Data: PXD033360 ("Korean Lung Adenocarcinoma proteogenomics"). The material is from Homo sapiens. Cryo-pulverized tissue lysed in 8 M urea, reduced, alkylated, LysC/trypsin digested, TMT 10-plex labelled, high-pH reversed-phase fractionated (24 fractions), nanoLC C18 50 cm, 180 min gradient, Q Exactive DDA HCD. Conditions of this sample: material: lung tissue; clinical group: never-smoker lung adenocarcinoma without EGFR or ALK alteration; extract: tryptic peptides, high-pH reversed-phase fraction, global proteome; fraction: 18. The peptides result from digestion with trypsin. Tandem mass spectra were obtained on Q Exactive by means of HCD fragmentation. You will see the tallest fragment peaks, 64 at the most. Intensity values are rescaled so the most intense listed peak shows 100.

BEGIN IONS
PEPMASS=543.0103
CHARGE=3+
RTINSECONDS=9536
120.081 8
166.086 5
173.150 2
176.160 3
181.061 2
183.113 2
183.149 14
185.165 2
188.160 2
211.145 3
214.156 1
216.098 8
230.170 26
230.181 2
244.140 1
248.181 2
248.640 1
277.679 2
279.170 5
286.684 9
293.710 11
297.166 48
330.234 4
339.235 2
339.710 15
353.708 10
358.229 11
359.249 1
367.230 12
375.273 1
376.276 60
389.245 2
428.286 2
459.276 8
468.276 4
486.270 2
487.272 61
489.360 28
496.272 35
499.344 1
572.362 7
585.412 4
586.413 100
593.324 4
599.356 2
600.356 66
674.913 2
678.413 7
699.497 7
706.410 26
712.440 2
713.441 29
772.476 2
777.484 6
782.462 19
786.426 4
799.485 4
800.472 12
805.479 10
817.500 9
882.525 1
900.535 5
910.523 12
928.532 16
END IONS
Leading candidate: [TMT6plex]-QEILSQLPIK[TMT6plex] (prob. 99%)
Calculated monoisotopic mass: 1626.0122 Da | Error: -1.9 ppm | Intensity explained: 66% | Bonds covered: 9 of 9 | Source protein: Glutaredoxin-1 (GLRX, P35754) | Protein's organism: Homo sapiens | Residues whose order the peaks leave open: none
What each peak is: y1 376.276; y2 489.360; y3 586.413; y3^2 293.710; y4 699.497; b1 358.229; b2 487.272; b3 600.356; b4 713.441; b5 800.472; b6 928.532; y1-NH3 359.249; b5-H2O 782.462; b6-H2O 910.523; a1 330.234; a2 459.276; a3 572.362; a5 772.476; a6 900.535; internal LP-CO 183.149; internal LP 211.145; internal SQ 216.098; tag ion 230.170